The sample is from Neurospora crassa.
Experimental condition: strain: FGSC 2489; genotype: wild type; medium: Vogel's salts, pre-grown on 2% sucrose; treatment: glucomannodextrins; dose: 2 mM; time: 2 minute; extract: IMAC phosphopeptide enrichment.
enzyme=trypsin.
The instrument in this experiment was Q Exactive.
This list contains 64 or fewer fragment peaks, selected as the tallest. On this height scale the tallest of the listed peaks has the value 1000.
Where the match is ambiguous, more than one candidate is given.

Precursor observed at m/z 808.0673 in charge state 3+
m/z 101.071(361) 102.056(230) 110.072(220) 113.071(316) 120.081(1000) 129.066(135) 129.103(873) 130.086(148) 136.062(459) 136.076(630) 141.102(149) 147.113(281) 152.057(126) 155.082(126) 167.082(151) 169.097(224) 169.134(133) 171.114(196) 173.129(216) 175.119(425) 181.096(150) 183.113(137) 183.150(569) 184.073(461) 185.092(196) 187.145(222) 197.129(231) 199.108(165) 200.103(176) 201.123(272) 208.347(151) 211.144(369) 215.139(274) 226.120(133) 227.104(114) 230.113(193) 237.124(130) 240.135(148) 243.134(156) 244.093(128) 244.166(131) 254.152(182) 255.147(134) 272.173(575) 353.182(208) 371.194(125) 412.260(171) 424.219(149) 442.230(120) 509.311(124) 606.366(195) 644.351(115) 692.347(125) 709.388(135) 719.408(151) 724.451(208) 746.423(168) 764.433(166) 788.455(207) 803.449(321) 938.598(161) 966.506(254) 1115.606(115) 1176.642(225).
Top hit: TQVGGNAVQDFEPLYGPTYLPR
Reliability: 90%
Mods: none
Molecular formula: C110H164N28O34
Calculated monoisotopic mass: 2421.1965 Da
Intensity explained: 30%
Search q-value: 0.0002
Source protein: Sulfite reductase [NADPH] subunit beta (cys-4, Q7S8U6)
Position in protein: 1150-1171
Taxon: Neurospora crassa
Stretches of unproven order: T1-Q2, V3-E12, P13-L14, P17-L20
Fragment matches: 101.071 is immonium Q | 102.056 is immonium E | 120.081 is immonium F | 136.076 is immonium Y | 175.119 is y1 | 230.113 is b2 | 255.147 is y2-NH3 | 272.173 is y2 | 644.351 is y11-H2O++ | 746.423 is y6 | 803.449 is y7 | 966.506 is y8 | 1176.642 is y10